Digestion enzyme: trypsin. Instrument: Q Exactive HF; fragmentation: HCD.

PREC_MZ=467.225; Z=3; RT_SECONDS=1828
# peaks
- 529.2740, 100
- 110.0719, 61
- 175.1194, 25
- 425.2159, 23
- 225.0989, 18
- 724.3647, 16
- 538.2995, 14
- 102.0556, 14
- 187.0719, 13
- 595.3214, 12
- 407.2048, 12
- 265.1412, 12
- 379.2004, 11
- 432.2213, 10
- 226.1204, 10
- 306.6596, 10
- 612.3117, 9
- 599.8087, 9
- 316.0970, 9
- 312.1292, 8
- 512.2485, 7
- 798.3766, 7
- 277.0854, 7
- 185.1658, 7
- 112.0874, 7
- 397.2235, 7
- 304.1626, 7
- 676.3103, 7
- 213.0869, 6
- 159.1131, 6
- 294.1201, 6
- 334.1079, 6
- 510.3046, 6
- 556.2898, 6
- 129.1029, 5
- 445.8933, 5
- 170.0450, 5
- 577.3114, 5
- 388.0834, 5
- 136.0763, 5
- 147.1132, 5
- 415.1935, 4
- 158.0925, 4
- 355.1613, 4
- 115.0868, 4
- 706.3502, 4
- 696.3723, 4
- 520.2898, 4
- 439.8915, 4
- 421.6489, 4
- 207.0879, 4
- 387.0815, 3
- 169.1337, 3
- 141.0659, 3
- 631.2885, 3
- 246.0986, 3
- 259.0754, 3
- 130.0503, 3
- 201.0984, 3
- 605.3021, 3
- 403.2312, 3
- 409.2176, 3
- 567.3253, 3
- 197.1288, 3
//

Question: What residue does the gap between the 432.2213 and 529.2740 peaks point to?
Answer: The step is 97.0527; proline (P) has residue mass 97.0528 and matches it.

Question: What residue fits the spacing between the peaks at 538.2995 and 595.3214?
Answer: The match is glycine (G): gap 57.0219, residue mass 57.0215.

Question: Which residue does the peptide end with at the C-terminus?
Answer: Arginine, written R.

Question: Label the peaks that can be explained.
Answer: 175.1194 -> y1; 304.1626 -> y2; 432.2213 -> y3; 529.2740 -> y4; 265.1412 -> y4²⁺; 676.3103 -> y5; 225.0989 -> b2; 312.1292 -> b3; 425.2159 -> b4; 538.2995 -> b5; 595.3214 -> b6; 724.3647 -> b7; 158.0925 -> y1-NH3; 415.1935 -> y3-NH3; 512.2485 -> y4-NH3; 612.3117 -> y5-CH4SO; 798.3766 -> y7-CH4SO; 207.0879 -> b2-H2O; 294.1201 -> b3-H2O; 407.2048 -> b4-H2O; 520.2898 -> b5-H2O; 577.3114 -> b6-H2O; 706.3502 -> b7-H2O; 397.2235 -> a4; 510.3046 -> a5; 567.3253 -> a6; 696.3723 -> a7; 445.8933 -> prec-CH4SO³⁺; 187.0719 -> GE internal; 226.1204 -> PQ internal; 259.0754 -> EM(ox)-H2O internal; 277.0854 -> EM(ox) internal; 316.0970 -> GEM(ox)-H2O internal; 334.1079 -> GEM(ox) internal; 355.1613 -> PQE internal; 102.0556 -> imm E; 110.0719 -> imm H; 112.0874 -> imm R-NH3

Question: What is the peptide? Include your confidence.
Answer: HSSLLGEM(ox)PQER
Probability: 99%

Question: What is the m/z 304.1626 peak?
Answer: m/z 304.1626 is labelled y2, which refers to the last 2 residues (ER), charge 1+.